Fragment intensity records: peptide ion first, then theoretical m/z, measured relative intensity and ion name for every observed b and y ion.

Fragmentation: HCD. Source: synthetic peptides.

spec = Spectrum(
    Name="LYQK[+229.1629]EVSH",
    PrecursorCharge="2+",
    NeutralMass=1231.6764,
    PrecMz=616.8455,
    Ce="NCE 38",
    mz_values=np.array([156.077, 243.109, 277.155, 342.177, 381.739, 405.213, 471.220, 478.772, 560.303, 762.471, 828.478, 891.514, 956.536, 990.582, 1077.614]),
    intensity_values=np.array([1.000, 0.820, 0.060, 0.120, 0.080, 0.060, 0.090, 0.120, 0.170, 0.130, 0.070, 0.470, 0.080, 0.260, 0.220]),
    ion=["y1", "y2", "b2", "y3", "b4++", "b3", "y4", "y6++", "y7++", "b4", "y5", "b5", "y6", "b6", "b7"]
)

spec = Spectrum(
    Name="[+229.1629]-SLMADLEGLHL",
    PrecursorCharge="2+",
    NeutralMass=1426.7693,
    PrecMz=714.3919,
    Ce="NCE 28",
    mz_values=np.array([269.161, 317.202, 382.245, 430.286, 439.266, 561.327, 568.309, 632.364, 648.845, 681.393, 747.391, 796.420, 860.475, 989.518, 998.498, 1046.539, 1159.623]),
    intensity_values=np.array([1.000, 0.040, 0.060, 0.040, 0.200, 0.050, 0.040, 0.040, 0.940, 0.170, 0.330, 0.020, 0.090, 0.170, 0.020, 0.260, 0.620]),
    ion=["y2", "b1", "y3", "b2", "y4", "b3", "y5", "b4", "b10++", "y6", "b5", "y7", "b6", "b7", "y9", "b8", "b9"]
)

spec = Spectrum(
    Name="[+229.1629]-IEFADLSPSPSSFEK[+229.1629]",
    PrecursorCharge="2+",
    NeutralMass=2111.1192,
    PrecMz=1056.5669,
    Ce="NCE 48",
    mz_values=np.array([343.254, 376.276, 472.297, 505.318, 619.365, 652.387, 690.402, 739.419, 805.429, 826.451, 918.513, 923.504, 1005.545, 1010.536]),
    intensity_values=np.array([0.620, 0.390, 1.000, 0.160, 0.340, 0.060, 0.140, 0.080, 0.850, 0.040, 0.090, 0.140, 0.040, 0.030]),
    ion=["b1", "y1", "b2", "y2", "b3", "y3", "b4", "y4", "b5", "y5", "b6", "y6", "b7", "y7"]
)

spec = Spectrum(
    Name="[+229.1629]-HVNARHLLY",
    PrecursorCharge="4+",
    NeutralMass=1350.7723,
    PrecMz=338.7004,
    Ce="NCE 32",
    mz_values=np.array([182.081, 184.118, 269.831, 290.674, 295.165, 315.517, 326.192, 367.229, 404.243, 466.298, 472.772, 529.314, 580.340, 651.378, 807.479, 944.538]),
    intensity_values=np.array([0.230, 0.030, 0.020, 0.060, 0.020, 0.050, 0.030, 0.200, 1.000, 0.060, 0.520, 0.070, 0.060, 0.070, 0.120, 0.010]),
    ion=["y1", "b1++", "b5+++", "b3++", "y2", "b6+++", "b4++", "b1", "b5++", "b2", "b6++", "b7++", "b3", "b4", "b5", "b6"]
)

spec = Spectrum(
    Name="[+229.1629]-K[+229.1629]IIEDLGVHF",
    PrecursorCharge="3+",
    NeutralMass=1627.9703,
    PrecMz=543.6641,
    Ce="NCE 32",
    mz_values=np.array([303.145, 350.760, 407.302, 471.823, 529.337, 572.319, 585.879, 614.389, 663.924, 732.453, 1057.666, 1170.750, 1227.771]),
    intensity_values=np.array([0.190, 0.020, 0.030, 0.030, 0.340, 0.040, 0.090, 1.000, 0.660, 0.010, 0.010, 0.010, 0.050]),
    ion=["y2", "b2++", "b3++", "b4++", "b5++", "y5", "b6++", "b7++", "b8++", "b9++", "b5", "b6", "b7"]
)

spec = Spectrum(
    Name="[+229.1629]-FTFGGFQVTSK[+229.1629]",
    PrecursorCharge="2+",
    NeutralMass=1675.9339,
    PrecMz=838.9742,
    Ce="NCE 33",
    mz_values=np.array([376.276, 377.239, 463.308, 478.286, 564.355, 625.355, 650.859, 663.424, 682.376, 739.398, 791.482, 886.466, 938.551, 995.572, 1014.525, 1052.594, 1113.593, 1199.662, 1214.641, 1300.710]),
    intensity_values=np.array([0.540, 1.000, 0.580, 0.680, 0.800, 0.360, 0.010, 0.380, 0.230, 0.230, 0.270, 0.220, 0.110, 0.150, 0.300, 0.350, 0.230, 0.230, 0.130, 0.320]),
    ion=["y1", "b1", "y2", "b2", "y3", "b3", "y10++", "y4", "b4", "b5", "y5", "b6", "y6", "y7", "b7", "y8", "b8", "y9", "b9", "y10"]
)

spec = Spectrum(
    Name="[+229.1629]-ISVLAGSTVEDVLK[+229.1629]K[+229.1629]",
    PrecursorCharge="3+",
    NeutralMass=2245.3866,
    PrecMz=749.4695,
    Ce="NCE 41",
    mz_values=np.array([343.254, 376.276, 423.812, 430.286, 473.347, 529.355, 530.860, 595.381, 642.439, 644.916, 713.476, 733.534, 767.466, 770.497, 802.985, 846.618, 857.529, 859.527, 909.061, 936.066, 945.686, 952.577, 1301.715, 1533.925]),
    intensity_values=np.array([0.650, 1.000, 0.110, 0.670, 0.600, 0.660, 0.180, 0.140, 0.610, 0.090, 0.260, 0.200, 0.130, 0.180, 0.150, 0.210, 0.170, 0.180, 0.090, 0.070, 0.120, 0.100, 0.120, 0.100]),
    ion=["b1", "y1", "y3++", "b2", "y4++", "b3", "y5++", "y6++", "b4", "y7++", "b5", "y2", "y10++", "b6", "y11++", "y3", "b7", "y12++", "y13++", "b14++", "y4", "y14++", "b11", "y10"]
)

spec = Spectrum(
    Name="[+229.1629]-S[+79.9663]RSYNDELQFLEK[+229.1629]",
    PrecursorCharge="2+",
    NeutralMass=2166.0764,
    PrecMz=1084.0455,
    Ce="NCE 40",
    mz_values=np.array([376.276, 505.318, 618.402, 765.471, 893.529, 1006.613, 1135.656]),
    intensity_values=np.array([1.000, 0.470, 0.290, 0.320, 0.150, 0.130, 0.230]),
    ion=["y1", "y2", "y3", "y4", "y5", "y6", "y7"]
)